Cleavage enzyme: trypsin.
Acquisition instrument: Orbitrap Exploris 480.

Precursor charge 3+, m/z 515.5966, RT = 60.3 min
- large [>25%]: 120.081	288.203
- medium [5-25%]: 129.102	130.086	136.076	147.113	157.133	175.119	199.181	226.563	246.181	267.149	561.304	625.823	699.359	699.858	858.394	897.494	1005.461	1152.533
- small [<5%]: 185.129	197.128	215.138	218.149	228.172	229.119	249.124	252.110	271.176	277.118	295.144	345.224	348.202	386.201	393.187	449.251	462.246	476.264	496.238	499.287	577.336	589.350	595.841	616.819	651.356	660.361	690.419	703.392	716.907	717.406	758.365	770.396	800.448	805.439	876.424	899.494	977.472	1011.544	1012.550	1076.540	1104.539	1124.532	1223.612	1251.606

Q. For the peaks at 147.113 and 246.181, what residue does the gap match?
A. The spacing comes out at 99.068. That corresponds to valine (V), residue mass 99.068.

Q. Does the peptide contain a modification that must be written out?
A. No modification to report.

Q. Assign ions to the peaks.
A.
| m/z | ion |
|---|---|
| 120.081 | immonium F |
| 129.102 | y1-H2O |
| 130.086 | y1-NH3 |
| 147.113 | y1 |
| 197.128 | y3++ |
| 228.172 | y2-H2O |
| 246.181 | y2 |
| 249.124 | internal FE-CO |
| 267.149 | a2 |
| 277.118 | internal FE |
| 295.144 | b2 |
| 561.304 | y9++ |
| 616.819 | y10-H2O++ |
| 625.823 | y10++ |
| 699.359 | y11++ |
| 699.858 | y11++ M+1 |
| 1124.532 | a9 |
| 1152.533 | b9 |

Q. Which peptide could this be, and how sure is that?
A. FFEIRNESEFVK (0.99)

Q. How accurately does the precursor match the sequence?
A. From the calculated m/z, 515.5963, an error of +0.6 ppm follows.

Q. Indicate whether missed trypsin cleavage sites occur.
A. 1: after R5.

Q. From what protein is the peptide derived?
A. Glycosyl transferase (Ferpe_1859, H9UEG6), residues 245 to 256.

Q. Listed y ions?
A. y1, y2, y3, y9, y10 and y11.